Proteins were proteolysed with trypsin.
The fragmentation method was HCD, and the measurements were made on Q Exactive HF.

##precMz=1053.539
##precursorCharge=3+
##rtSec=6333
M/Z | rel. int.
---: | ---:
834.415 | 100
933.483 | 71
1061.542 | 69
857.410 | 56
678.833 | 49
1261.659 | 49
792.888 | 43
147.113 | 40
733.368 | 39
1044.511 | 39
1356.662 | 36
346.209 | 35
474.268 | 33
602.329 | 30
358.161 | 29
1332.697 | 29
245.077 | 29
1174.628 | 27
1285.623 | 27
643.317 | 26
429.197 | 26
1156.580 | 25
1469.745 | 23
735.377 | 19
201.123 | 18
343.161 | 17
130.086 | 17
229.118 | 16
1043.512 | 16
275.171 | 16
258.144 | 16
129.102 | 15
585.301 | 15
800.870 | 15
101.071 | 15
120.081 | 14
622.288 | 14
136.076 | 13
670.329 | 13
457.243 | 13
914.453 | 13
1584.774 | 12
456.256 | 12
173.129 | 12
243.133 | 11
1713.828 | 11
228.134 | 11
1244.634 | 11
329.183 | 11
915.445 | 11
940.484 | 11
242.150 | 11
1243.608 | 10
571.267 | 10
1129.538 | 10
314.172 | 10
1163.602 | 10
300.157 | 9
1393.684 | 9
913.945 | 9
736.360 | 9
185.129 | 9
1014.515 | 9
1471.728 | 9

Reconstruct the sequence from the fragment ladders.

Precursor m/z 1053.539, charge 3+, neutral mass 3157.595 Da.

y series | from C-terminus | start H2O + H+ (19.018):
y1 147.113: +128.095 = K
y2 275.171: +128.058 = Q
y3 346.209: +71.038 = A
y4 474.268: +128.059 = Q
y5 602.329: +128.061 = Q
y6 733.368: +131.039 = M
y7 834.415: +101.047 = T
y8 933.483: +99.068 = V
y9 1061.542: +128.059 = Q
y10 1174.628: +113.086 = L/I
y11 1261.659: +87.031 = S
y12 1332.697: +71.038 = A
MH+ exceeds the last y ion by 1825.91, corresponding to residues not identified by this step

b ions in order from the N-terminus, measured from a proton (1.007):
b2 229.118: +228.111 = a gap consistent with D + L/I, or E + V, or M + P
b3 343.161: +114.043 = N
b5 571.267: +228.106 = a gap consistent with D + L/I, or E + V, or M + P
b 940.484: +369.217 = residues not identified by this step
b 1156.580: +216.096 = a gap consistent with C + L/I
b 1285.623: +129.043 = E
b 1356.662: +71.039 = A
b 1469.745: +113.083 = L/I
b 1584.774: +115.029 = D
b 1713.828: +129.054 = E

Between the cleavages of b 1713.828 and y 1332.697, by the precursor mass: 113.08 = L/I

The steps fix <gap 228.111>N<gap 228.106><gap 369.217><gap 216.096>EALDELASLQVTMQQAQK, where a mass stands for residues that they leave open. L is written for L/I.

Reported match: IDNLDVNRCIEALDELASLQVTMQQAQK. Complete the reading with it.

ID weighs 228.111, for the gap of 228.111.
LD weighs 228.111, for the gap of 228.106.
VNR weighs 369.212, for the gap of 369.217.
CI weighs 216.093, for the gap of 216.096.
Peptide mass: 3157.575 Da (calculated).

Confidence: 99%
Peak labels: 101.07 -> imm(Q), 129.10 -> y1-H2O, 130.09 -> y1-NH3, 147.11 -> y1, 185.13 -> internal AL, 201.12 -> a2, 228.13 -> internal NL, 229.12 -> b2, 242.15 -> internal LQ, 243.13 -> internal IE, 245.08 -> internal DE, 258.14 -> y2-NH3, 275.17 -> y2, 300.16 -> internal ALD, 314.17 -> internal IEA, 329.18 -> y3-NH3, 343.16 -> b3, 346.21 -> y3, 358.16 -> internal LDE, 429.20 -> internal EALD, 456.26 -> y4-H2O, 457.24 -> y4-NH3, 474.27 -> y4, 571.27 -> b5, 585.30 -> y5-NH3, 602.33 -> y5, 643.32 -> b11 2+, 678.83 -> b12 2+, 733.37 -> y6, 735.38 -> b13 2+, 792.89 -> b14 2+, 834.42 -> y7, 857.41 -> b15 2+, 913.95 -> b16 2+, 914.45 -> b16 2+ isotope, 933.48 -> y8, 940.48 -> b8, 1044.51 -> y9-NH3, 1061.54 -> y9, 1156.58 -> b10, 1174.63 -> y10, 1244.63 -> y11-NH3, 1261.66 -> y11, 1285.62 -> b11, 1332.70 -> y12, 1356.66 -> b12, 1469.75 -> b13, 1584.77 -> b14, 1713.83 -> b15